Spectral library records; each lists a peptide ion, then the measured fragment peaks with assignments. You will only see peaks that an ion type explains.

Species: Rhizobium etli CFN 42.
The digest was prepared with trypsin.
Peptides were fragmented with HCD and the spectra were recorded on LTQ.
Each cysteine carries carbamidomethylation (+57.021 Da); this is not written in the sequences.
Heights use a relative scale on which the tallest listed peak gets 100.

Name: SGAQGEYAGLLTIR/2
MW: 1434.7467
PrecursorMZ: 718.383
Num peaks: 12
136.076 10 imm Y
145.061 11 b2
175.119 39 y1
216.098 20 b3
344.157 10 b4
389.252 12 y3
502.336 12 y4
672.442 40 y6
743.479 40 y7
906.543 59 y8
1035.588 27 y9
1092.607 100 y10
Posterior probability: 0.99

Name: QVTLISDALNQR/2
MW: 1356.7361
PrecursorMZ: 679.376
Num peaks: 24
175.119 22 y1
183.113 15 int. VT-H2O
187.144 4 int. TL-CO
200.140 38 a2
201.124 7 int. VT
210.124 10 b2-H2O
215.139 7 int. TL
228.135 20 b2
311.172 14 b3-H2O
312.157 12 b3-NH3
329.182 11 b3
417.221 8 y3
424.256 14 b4-H2O
425.238 14 b4-NH3
442.267 11 b4
530.306 5 y4
537.343 5 b5-H2O
601.343 25 y5
670.372 31 prec-H2O++
716.370 17 y6
803.402 100 y7
916.486 61 y8
1029.570 25 y9
1130.619 84 y10
Posterior probability: 0.99

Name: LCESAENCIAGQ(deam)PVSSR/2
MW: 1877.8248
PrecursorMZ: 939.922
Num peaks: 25
133.043 5 imm C(cam)
175.119 28 y1
246.128 6 a2
262.152 6 y2
274.122 31 b2
290.082 5 int. CE
349.184 30 y3
359.103 4 int. CES-H2O
377.114 11 int. CES
403.166 6 b3
528.283 4 y5-NH3
545.305 100 y5
674.349 10 y6
731.369 44 y7
802.406 64 y8
915.492 30 y9
1075.521 25 y10
1189.566 52 y11
1300.606 5 y12-H2O
1301.580 22 y12-NH3
1302.586 31 y12-NH3 isotope
1318.610 28 y12
1389.645 21 y13
1476.681 27 y14
1605.718 16 y15
Posterior probability: 0.99

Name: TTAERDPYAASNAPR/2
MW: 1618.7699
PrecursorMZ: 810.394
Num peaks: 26
158.092 2 y1-NH3
175.119 38 y1
255.146 19 y2-NH3
272.172 11 y2
343.209 4 y3
357.190 3 int. AER
544.285 8 y5
559.286 10 b5
600.793 3 y11-NH3++
609.307 26 y11++
615.321 3 y6
630.285 4 b12-H2O++
657.284 3 b6-NH3
674.311 65 b6
771.364 3 b7
801.390 25 prec-H2O++
946.475 100 y9
1043.487 5 y10-H2O
1061.502 14 y10
1076.498 5 b10
1163.538 3 b11
1277.577 5 b12
1320.619 4 a13
1329.627 4 y12-NH3
1348.615 15 b13
1400.658 3 y13-NH3
Posterior probability: 0.99